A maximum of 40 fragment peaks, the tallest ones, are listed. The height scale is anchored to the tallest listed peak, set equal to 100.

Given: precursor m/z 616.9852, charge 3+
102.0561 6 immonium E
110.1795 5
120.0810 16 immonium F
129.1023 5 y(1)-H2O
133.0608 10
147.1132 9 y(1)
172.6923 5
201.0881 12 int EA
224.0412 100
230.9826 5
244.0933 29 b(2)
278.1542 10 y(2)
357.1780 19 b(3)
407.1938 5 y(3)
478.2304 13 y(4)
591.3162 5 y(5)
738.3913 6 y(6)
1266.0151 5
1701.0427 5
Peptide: DQLVEAVVEQFIAEMK (toss-up, 50%); DQIVEAVVEQFIAEMK (toss-up, 50%)
Measured neutral mass: 1847.934 Da

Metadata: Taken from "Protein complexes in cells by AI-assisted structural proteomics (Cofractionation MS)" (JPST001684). The sample material stems from Bacillus subtilis subsp. subtilis str. 168. Experimental condition: strain: 168. Protein digestion was performed with trypsin. What were the spectra measured on? Q Exactive.